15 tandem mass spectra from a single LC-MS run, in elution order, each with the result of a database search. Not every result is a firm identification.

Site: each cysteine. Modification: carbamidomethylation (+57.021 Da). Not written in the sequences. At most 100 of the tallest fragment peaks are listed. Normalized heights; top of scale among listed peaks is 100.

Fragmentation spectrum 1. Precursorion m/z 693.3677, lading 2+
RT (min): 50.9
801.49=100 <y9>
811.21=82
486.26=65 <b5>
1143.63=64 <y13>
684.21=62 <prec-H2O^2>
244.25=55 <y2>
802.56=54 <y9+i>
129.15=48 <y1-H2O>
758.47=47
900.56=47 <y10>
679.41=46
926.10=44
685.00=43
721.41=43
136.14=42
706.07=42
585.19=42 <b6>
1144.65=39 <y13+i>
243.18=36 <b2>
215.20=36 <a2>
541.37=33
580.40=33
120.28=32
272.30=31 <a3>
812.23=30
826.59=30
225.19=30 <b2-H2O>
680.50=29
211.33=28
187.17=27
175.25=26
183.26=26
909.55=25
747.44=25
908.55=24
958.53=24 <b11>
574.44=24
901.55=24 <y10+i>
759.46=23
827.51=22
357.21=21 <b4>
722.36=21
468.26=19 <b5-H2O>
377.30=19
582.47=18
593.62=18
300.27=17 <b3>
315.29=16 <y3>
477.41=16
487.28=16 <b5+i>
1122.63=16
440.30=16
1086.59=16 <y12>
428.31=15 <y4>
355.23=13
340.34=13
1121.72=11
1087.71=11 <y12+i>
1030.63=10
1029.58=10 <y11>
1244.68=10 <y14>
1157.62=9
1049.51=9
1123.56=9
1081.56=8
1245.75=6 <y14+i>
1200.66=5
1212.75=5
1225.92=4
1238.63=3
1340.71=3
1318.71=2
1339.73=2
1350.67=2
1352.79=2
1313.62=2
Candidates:
1. (+42.01)-VTGGEVGAASSLAPK (confidence 90%)
Precursor mass error: +0.7 ppm
Bonds covered: 9 of 14
Observed mass: 1384.721 Da
Order taken from the database: G7-S11, P14-K15

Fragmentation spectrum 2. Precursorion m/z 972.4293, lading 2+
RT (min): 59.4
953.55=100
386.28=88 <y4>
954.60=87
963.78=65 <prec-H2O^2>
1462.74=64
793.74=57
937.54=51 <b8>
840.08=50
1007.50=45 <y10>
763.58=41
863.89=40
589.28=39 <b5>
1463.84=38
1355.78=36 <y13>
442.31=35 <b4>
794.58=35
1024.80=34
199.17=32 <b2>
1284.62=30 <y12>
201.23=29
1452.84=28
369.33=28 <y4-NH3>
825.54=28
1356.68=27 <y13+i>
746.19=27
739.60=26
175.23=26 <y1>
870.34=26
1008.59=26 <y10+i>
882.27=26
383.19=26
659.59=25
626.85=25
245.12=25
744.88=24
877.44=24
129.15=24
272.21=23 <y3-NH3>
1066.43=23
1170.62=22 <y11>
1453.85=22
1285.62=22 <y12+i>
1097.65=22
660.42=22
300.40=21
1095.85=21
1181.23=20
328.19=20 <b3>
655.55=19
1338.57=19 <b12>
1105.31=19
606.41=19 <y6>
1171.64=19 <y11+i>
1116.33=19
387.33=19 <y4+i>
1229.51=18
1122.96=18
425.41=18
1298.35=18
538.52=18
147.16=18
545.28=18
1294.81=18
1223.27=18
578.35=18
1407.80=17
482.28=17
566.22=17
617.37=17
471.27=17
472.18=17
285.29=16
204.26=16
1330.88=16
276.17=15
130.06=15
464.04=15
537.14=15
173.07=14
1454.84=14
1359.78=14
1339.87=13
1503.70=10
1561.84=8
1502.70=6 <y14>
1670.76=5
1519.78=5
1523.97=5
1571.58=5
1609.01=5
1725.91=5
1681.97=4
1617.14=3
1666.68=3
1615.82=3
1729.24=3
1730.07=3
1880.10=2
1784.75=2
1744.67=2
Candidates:
1. (+26.02)-TAENFANYTGDQGYPGGR (confidence 90%)
Precursor mass error: -0.3 ppm
Bonds covered: 10 of 17
Observed mass: 1942.844 Da
Order taken from the database: T1-A2, T9-Q12, G13-Y14, P15-G17

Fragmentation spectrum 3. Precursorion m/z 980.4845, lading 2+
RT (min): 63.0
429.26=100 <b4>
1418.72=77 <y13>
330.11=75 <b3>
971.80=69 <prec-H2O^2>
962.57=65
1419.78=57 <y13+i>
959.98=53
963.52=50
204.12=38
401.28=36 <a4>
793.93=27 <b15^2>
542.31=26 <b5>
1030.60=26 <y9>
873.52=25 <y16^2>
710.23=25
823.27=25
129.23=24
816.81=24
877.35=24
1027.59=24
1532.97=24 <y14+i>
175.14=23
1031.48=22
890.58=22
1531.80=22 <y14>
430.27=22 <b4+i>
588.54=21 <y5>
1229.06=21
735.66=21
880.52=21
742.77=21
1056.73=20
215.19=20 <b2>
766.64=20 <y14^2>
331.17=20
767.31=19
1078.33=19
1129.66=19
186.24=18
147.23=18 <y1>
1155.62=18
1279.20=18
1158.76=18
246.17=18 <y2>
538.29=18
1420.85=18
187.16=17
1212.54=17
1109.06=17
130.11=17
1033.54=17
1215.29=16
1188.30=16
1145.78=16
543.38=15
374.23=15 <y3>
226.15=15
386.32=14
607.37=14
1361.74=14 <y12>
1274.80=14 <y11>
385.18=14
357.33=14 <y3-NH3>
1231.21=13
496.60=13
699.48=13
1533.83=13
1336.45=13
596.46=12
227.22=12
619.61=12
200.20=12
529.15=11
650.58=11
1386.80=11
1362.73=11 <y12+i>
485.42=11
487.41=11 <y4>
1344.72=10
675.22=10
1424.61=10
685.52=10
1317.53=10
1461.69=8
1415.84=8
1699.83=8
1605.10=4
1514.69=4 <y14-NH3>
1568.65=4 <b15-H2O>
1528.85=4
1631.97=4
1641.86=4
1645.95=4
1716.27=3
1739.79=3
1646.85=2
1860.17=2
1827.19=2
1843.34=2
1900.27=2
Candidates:
1. (+26.02)-TSDVIGSDEGTHFTLQVK (confidence 90%)
Precursor mass error: -2.1 ppm
Bonds covered: 12 of 17
Observed mass: 1958.954 Da
Order taken from the database: T1-S2, D8-E9, G10-F13

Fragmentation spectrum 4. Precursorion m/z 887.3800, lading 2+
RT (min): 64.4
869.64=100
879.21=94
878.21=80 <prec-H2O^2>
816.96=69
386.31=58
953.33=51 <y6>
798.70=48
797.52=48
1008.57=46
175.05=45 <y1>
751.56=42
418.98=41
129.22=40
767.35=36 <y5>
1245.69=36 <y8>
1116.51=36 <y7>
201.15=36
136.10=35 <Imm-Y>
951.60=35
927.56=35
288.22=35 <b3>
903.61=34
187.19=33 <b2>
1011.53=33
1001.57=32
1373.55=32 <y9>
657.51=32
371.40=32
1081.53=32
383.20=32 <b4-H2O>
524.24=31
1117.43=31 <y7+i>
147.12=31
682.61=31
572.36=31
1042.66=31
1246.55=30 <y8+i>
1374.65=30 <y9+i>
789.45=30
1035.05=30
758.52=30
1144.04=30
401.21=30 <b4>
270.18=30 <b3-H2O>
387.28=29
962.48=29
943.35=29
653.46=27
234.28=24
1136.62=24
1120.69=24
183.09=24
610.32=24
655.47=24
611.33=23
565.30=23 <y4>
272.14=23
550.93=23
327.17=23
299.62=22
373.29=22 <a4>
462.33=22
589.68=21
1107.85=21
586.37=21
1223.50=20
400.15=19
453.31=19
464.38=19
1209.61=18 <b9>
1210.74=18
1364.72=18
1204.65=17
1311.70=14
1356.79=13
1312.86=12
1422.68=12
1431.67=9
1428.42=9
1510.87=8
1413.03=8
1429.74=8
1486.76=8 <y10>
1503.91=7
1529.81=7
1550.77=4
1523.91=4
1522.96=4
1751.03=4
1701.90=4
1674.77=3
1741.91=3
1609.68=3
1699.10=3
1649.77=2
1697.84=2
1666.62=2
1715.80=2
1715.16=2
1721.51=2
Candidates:
1. GETLQEYWW(+15.99)CTER (confidence 50%)
2. GETLQEYW(+15.99)WCTER (confidence 20%)
The fragments leave the site open.
Observed mass: 1772.745 Da

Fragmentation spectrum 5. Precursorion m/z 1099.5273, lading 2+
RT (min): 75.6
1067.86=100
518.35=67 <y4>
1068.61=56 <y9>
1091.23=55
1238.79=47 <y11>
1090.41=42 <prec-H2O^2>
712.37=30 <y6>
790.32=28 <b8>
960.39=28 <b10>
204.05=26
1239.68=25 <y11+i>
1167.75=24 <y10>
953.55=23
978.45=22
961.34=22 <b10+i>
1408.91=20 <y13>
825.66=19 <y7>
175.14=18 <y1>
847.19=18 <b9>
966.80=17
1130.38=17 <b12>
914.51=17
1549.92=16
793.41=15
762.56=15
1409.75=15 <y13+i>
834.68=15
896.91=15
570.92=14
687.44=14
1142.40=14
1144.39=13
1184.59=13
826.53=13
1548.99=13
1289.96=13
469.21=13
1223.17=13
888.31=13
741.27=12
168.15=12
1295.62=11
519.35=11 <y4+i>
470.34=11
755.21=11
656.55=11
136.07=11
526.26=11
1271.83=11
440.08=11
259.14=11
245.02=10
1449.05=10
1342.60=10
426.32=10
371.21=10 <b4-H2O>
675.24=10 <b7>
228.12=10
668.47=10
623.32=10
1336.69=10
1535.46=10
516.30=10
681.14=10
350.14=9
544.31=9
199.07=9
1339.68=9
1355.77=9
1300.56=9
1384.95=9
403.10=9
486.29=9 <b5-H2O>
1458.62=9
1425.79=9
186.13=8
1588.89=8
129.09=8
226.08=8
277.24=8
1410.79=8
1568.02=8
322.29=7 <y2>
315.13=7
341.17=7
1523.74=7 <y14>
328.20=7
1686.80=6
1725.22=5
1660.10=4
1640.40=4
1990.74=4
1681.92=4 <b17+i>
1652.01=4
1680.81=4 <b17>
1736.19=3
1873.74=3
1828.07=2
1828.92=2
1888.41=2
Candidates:
1. (+26.02)-AGSM(+15.99)DNGDGIAVGWLGHPVFR (confidence 75%)
Observed mass: 2197.040 Da

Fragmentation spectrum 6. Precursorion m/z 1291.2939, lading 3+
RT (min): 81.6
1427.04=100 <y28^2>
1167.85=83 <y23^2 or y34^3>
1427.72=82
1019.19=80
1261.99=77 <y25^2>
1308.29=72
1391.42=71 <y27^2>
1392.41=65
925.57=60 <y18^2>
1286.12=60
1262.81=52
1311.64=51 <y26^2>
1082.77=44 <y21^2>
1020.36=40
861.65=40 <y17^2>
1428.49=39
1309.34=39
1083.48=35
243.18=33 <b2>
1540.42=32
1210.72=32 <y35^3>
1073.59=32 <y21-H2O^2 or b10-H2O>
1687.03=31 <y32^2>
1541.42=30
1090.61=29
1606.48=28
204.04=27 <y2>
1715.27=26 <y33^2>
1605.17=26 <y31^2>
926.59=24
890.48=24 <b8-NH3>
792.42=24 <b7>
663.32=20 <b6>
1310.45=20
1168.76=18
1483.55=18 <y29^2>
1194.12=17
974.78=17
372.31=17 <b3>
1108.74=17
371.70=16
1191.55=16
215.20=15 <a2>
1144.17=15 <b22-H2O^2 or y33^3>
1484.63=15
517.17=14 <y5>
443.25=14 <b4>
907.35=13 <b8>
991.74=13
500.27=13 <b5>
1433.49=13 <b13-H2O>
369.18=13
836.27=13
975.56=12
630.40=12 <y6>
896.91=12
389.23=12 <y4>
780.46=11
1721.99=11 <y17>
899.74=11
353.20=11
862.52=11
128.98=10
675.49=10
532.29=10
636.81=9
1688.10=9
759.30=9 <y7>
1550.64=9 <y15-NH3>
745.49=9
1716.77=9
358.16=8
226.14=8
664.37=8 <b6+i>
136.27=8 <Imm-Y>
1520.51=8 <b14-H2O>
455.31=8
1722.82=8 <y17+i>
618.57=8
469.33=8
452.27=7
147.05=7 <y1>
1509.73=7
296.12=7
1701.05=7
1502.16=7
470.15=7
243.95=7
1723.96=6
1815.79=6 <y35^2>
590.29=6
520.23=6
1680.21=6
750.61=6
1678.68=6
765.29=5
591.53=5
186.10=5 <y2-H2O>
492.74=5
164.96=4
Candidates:
1. LEEAGYEN(+0.98)IACVTSGLQSVKPGTFESVGSTELQNAGK (confidence 40%)
2. LEEAGYENIACVTSGLQ(+0.98)SVKPGTFESVGSTELQNAGK (confidence 5%)
3. LEEAGYENIACVTSGLQSVKPGTFESVGSTELQNAGK at M+1 (confidence 5%)
Observed mass: 3870.860 Da

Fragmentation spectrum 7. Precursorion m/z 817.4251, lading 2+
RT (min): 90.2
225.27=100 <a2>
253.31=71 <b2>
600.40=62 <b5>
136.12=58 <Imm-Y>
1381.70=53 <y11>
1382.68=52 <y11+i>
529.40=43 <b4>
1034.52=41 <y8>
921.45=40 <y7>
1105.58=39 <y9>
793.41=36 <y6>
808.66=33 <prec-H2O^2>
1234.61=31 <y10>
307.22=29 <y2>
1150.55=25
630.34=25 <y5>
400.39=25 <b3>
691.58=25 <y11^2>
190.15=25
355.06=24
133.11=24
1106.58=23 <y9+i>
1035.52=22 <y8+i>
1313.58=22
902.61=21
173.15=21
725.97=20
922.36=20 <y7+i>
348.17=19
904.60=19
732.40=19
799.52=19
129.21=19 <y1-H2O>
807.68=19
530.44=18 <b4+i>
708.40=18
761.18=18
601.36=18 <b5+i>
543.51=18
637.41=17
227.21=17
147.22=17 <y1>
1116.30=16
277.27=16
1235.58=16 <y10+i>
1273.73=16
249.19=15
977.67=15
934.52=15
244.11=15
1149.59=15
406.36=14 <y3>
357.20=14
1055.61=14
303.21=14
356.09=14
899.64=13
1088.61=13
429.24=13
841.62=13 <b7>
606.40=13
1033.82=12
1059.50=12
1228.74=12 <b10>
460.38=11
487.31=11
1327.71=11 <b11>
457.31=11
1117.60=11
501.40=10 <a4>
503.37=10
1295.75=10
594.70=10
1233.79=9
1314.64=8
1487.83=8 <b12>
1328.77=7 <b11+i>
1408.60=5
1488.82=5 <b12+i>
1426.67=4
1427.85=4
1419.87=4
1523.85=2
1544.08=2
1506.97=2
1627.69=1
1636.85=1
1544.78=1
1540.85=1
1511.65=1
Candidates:
1. (+26.02)-LLFEALQYSHVCK (confidence 85%)
Precursor mass error: +1.4 ppm
Bonds covered: 10 of 12
Observed mass: 1632.836 Da
Order taken from the database: L1-L2, S9-H10

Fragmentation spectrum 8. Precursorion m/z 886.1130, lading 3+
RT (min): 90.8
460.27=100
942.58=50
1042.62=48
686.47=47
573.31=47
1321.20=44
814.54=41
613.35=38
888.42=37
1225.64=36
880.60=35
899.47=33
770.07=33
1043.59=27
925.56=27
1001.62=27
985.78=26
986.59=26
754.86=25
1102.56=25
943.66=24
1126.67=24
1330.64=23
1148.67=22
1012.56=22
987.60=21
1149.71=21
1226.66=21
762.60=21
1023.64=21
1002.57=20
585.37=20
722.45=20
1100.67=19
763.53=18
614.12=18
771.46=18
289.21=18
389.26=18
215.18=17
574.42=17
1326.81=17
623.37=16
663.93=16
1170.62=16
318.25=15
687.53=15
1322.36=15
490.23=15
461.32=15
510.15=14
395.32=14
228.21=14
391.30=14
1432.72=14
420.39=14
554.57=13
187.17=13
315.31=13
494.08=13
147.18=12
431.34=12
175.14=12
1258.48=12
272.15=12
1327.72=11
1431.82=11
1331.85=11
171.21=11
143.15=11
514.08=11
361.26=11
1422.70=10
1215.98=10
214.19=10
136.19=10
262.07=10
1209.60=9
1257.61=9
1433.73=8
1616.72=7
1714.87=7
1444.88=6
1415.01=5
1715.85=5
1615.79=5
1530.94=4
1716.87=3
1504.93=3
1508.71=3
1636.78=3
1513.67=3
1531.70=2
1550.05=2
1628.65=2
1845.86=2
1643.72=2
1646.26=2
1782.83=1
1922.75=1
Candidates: not identified
Observed mass: 2655.317 Da

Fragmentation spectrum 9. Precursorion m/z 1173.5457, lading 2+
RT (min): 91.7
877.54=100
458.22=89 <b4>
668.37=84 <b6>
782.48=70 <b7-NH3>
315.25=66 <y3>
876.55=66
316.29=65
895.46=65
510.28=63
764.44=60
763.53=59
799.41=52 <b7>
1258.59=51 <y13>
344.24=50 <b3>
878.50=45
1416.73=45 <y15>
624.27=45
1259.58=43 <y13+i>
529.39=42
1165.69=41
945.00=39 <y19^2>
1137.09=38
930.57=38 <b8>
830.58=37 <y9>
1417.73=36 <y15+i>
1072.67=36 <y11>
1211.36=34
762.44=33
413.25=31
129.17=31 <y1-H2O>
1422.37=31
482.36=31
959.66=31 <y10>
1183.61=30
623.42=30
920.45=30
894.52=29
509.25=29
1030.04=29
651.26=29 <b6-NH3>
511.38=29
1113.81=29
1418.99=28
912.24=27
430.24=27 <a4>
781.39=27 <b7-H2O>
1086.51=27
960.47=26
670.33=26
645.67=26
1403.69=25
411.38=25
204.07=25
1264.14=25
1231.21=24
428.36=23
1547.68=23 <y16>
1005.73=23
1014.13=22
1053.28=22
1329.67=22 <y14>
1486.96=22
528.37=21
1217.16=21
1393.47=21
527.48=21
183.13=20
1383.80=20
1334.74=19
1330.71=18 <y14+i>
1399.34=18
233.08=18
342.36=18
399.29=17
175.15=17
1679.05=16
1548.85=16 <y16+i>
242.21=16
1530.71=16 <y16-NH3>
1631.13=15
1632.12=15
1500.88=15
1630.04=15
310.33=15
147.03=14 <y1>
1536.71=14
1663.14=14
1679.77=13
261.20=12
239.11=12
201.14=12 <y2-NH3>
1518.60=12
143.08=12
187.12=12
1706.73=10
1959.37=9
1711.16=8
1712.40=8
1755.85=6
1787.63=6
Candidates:
1. (+26.02)-M(+15.99)GINPIMMSAGELESGNAGEPAK (confidence 25%)
Observed mass: 2345.077 Da

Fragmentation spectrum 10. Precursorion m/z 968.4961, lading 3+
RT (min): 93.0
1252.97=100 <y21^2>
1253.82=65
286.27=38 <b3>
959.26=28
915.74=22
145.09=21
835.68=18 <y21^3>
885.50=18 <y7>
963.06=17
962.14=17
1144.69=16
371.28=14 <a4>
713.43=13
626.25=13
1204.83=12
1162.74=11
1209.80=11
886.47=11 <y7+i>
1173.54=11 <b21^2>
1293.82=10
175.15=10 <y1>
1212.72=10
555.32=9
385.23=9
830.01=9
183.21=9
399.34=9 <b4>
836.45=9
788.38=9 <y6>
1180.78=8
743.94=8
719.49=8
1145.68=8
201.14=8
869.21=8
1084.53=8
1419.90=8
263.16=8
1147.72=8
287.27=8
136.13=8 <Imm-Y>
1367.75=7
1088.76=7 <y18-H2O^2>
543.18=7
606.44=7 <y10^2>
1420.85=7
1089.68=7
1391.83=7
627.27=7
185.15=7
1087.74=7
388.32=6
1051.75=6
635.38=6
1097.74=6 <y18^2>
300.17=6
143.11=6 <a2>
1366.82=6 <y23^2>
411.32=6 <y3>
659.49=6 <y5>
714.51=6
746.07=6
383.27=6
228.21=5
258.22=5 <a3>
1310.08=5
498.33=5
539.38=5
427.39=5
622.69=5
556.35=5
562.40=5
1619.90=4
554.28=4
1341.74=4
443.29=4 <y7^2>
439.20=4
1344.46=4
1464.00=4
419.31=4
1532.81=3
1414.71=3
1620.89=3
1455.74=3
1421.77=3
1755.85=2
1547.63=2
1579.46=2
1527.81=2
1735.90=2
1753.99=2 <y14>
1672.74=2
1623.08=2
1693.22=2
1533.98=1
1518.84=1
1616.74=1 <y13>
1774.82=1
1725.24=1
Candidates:
1. GLDIPNVDLVIHYELPNDPETFVHR at M+1 (confidence 65%)
2. GLDIPN(+0.98)VDLVIHYELPNDPETFVHR (confidence 15%)
The extra dalton could be deamidation or an isotope peak.
Observed mass: 2902.466 Da (M+1 peak)

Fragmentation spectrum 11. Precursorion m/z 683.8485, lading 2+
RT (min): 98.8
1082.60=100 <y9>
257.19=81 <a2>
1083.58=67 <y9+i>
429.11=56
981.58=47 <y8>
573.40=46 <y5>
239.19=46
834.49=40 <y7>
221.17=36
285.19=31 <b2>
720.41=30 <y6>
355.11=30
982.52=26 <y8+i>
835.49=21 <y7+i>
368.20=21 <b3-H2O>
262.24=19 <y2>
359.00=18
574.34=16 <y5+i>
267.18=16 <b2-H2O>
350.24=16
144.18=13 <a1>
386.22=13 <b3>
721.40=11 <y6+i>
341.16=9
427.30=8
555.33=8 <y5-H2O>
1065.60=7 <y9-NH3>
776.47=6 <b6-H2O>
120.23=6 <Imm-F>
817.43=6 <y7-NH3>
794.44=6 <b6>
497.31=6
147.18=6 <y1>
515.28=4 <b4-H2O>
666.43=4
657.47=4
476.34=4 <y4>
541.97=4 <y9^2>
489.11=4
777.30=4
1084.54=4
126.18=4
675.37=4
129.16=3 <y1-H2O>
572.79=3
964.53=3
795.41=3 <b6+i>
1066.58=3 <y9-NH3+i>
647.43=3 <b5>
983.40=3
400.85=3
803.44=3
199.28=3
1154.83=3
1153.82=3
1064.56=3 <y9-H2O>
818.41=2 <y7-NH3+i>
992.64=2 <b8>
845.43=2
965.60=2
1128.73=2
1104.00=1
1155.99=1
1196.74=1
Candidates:
1. (+42.01)-EITFNFPTIDK (confidence 75%)
Observed mass: 1365.682 Da

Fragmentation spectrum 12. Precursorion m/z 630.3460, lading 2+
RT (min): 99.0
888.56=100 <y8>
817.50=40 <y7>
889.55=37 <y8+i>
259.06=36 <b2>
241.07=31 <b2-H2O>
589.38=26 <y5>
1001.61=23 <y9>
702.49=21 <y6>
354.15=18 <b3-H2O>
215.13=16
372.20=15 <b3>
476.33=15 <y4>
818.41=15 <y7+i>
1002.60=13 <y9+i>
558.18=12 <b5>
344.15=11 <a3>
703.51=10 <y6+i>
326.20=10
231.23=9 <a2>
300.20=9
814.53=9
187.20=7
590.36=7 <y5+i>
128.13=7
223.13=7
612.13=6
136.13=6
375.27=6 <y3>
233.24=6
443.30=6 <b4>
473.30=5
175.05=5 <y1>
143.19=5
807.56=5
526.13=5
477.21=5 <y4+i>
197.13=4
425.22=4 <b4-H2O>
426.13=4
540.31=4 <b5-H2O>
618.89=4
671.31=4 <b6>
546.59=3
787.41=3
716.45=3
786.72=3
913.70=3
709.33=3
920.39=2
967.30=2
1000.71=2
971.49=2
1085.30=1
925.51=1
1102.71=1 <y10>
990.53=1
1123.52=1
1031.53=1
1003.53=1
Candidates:
1. (+42.01)-DTIADIITSIR (confidence 60%)
Observed mass: 1258.677 Da

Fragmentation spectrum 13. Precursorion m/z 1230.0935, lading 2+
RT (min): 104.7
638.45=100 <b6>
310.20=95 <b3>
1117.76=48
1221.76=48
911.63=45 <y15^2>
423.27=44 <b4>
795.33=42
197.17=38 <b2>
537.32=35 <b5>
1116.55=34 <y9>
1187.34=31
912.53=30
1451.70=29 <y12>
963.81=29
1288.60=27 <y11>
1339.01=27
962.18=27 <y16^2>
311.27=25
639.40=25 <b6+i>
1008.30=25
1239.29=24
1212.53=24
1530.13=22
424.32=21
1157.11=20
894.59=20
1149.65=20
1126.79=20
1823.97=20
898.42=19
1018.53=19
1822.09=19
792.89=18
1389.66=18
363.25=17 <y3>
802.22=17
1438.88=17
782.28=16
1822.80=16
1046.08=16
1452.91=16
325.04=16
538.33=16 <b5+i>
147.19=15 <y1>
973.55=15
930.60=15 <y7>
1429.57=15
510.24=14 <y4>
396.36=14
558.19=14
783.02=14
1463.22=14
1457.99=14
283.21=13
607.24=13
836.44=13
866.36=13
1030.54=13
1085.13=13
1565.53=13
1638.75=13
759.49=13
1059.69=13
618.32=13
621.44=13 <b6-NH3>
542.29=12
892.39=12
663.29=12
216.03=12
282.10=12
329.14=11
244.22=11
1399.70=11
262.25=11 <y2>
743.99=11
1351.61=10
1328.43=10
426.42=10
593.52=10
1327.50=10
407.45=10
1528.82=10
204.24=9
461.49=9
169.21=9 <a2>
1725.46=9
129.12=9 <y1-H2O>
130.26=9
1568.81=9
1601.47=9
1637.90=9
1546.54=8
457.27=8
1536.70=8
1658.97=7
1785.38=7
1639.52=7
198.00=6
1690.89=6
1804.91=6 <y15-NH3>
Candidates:
1. (+26.02)-IGILNTPSWYTAGEQEYFTDK (confidence 90%)
Precursor mass error: +1.3 ppm
Bonds covered: 13 of 20
Observed mass: 2458.172 Da
Order taken from the database: I1-G2, P7-W9, T11-A12, G13-E14, Q15-Y17

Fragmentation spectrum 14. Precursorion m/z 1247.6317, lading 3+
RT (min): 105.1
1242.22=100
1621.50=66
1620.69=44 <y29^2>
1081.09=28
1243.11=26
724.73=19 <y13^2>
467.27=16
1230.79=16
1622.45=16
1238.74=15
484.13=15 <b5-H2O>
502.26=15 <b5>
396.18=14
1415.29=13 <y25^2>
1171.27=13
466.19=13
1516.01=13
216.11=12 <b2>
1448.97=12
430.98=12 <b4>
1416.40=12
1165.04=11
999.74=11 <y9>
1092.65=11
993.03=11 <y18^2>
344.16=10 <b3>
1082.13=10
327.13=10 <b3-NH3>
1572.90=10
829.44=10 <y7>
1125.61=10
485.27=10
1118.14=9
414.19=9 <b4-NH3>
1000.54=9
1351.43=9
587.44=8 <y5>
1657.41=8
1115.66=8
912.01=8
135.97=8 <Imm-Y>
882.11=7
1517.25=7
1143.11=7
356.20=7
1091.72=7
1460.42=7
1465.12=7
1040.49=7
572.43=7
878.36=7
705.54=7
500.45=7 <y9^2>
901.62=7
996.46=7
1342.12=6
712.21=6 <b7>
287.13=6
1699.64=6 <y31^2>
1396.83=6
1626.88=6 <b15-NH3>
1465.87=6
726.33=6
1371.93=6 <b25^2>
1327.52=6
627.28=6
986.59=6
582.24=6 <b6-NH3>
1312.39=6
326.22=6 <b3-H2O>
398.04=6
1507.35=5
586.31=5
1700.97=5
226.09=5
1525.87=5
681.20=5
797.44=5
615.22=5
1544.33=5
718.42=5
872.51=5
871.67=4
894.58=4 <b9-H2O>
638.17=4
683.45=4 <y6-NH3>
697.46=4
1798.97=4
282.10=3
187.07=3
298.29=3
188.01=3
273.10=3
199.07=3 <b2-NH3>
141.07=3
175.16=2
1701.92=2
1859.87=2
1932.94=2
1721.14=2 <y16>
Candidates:
1. QSQSAPLTVEEQIMTIYTGTN(+0.98)GYLDGLEIGQVRK (confidence 50%)
Observed mass: 3739.873 Da

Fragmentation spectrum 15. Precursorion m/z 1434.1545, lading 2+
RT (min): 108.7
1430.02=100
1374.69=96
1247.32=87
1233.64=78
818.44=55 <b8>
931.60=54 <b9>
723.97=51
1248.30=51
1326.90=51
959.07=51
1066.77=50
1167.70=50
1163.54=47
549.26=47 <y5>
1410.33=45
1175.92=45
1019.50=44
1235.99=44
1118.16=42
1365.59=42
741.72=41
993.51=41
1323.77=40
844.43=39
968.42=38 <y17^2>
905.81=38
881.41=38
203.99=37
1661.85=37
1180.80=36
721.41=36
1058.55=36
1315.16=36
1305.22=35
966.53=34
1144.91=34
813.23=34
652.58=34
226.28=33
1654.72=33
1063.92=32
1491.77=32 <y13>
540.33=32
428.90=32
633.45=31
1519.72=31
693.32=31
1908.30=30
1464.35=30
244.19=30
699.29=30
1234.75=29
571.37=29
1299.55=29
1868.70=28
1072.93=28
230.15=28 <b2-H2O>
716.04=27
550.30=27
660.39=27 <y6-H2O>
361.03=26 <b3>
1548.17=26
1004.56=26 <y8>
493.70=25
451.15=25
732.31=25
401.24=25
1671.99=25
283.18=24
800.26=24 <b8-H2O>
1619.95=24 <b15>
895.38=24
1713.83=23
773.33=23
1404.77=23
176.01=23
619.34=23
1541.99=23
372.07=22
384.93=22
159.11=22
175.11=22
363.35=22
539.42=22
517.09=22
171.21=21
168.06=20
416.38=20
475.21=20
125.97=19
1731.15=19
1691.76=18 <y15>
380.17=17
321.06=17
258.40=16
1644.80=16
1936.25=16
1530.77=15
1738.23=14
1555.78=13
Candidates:
1. SCISEGAIIEDSLLMGADYYETATEK at M+1 (confidence 35%)
Observed mass: 2866.294 Da (M+1 peak)

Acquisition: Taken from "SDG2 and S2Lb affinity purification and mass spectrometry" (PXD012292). The sample under study is from Arabidopsis thaliana. Affinity purification-mass spectrometry was used to identify proteins interacting with the Arabidopsis histone H3K4 methyltransferase SDG2 and the COMPASS-like subunit S2Lb. Immunoprecipitates from myc-SDG2 and S2Lb-GFP expressing seedlings were compared with wild-type seedling controls across biological replicates. Sample details: material: seedlings; time: 10 days old. Digested with trypsin. Data were collected on Orbitrap Fusion. Fragments were measured at unit resolution, so match them within 0.5 m/z.